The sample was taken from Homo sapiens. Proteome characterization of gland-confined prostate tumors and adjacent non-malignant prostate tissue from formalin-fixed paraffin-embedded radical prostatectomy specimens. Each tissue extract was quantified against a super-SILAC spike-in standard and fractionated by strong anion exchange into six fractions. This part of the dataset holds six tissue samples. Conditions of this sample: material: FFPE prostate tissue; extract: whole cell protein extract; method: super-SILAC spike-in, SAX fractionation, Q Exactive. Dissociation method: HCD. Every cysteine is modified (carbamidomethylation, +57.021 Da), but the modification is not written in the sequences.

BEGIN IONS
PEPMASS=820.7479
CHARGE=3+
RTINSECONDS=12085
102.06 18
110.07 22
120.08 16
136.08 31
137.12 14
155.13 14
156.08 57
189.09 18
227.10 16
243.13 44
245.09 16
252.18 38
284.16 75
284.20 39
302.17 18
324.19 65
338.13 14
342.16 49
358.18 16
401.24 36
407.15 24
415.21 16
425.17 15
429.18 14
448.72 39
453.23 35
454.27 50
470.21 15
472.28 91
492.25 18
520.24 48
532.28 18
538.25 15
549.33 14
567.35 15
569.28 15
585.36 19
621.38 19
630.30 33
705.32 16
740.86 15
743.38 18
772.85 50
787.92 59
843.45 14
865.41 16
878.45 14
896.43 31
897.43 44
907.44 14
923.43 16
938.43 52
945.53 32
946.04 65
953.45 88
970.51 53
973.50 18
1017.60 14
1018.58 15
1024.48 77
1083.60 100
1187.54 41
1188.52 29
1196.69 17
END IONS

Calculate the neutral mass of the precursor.
From (m/z − 1.00728) × 3 we get 2459.222 Da.

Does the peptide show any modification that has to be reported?
Yes. Modification list: oxidation on M11.

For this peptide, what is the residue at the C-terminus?
The residue is histidine (H).

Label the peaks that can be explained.
y1 +H (156.08), y2 +W (342.16), y3 +Q (470.21), y4 +V (569.28), y7 +PTE (896.43), y7 2+ (448.72), y8 +G (953.45), y9 +A (1024.48), y10 +Y (1187.54), y13 2+ +PM[Oxidation]L (772.85), y16 2+ +FPS (938.43), b2 +ST (189.09), b3 +I (302.17), b4 +V (401.24), b5 +A (472.28), b6 +I (585.36), y13-CH4SO 2+ (740.86), b3-H2O (284.16), b5-H2O (454.27), b6-H2O (567.35), int PM[Oxidation] (245.09), int IVA (284.20), int PM[Oxidation]L (358.18), int PSPM[Oxidation] (429.18), int PSPM[Oxidation]LY (705.32), imm(E) (102.06), imm(H) (110.07), imm(F) (120.08), imm(Y) (136.08)

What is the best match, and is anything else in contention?
1) STIVAIFPSPM[Oxidation]LYAGPTEVQWH (prob. 99%)

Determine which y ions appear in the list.
y1, y2, y3, y4, y7, y8, y9, y10, y13 and y16.